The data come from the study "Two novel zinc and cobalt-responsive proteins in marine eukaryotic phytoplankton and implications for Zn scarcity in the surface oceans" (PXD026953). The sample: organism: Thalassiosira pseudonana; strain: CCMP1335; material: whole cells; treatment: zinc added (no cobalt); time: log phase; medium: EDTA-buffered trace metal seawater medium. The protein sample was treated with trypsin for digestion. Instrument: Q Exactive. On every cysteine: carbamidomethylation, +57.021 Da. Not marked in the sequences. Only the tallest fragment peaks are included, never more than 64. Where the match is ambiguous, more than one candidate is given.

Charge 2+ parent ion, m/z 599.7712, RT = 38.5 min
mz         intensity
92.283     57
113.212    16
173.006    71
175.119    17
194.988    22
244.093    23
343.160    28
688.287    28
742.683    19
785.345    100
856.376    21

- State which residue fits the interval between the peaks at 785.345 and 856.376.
  The observed gap, 71.031, agrees with the residue mass of alanine (A), 71.037.

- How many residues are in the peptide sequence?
  The peptide has 11 residues.

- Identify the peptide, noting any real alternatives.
  QDVAPPADDDR
Probability correct: 99%

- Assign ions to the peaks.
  {"175.119": "y1", "244.093": "b2", "343.160": "b3", "688.287": "y6", "785.345": "y7", "856.376": "y8"}

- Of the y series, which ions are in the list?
  y1, y6, y7 and y8.

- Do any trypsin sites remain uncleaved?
  The peptide contains none.